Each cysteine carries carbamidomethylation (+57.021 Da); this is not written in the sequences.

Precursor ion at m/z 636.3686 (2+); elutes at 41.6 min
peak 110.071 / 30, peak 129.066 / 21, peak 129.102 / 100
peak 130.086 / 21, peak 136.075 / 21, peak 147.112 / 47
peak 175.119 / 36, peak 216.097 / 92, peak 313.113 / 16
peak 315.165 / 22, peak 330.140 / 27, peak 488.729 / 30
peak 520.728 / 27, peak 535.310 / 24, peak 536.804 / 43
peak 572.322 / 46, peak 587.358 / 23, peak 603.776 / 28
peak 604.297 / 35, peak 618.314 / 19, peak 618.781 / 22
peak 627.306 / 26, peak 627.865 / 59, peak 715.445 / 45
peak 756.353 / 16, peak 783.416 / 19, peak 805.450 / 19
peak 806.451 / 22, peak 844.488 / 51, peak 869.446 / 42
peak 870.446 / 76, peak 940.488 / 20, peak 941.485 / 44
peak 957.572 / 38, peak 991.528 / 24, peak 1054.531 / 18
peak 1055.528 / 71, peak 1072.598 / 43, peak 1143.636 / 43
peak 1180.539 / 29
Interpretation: KADLEKEVALR
Probability correct: 50%
Alternative assignments: KADLEKEVAIR, 50%
Measured neutral mass: 1270.723 Da
Matched peaks for the first candidate: 844.488 [y7] | 572.322 [y10²⁺] | 715.445 [y6] | 1143.636 [y10] | 1072.598 [y9] | 536.804 [y9²⁺] | 957.572 [y8] | 175.119 [y1] | 315.165 [b3]

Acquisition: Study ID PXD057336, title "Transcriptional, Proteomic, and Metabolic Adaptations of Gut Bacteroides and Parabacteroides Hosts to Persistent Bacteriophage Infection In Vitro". The peptides come from proteins digested with trypsin. These are HCD spectra acquired on Orbitrap Exploris 480.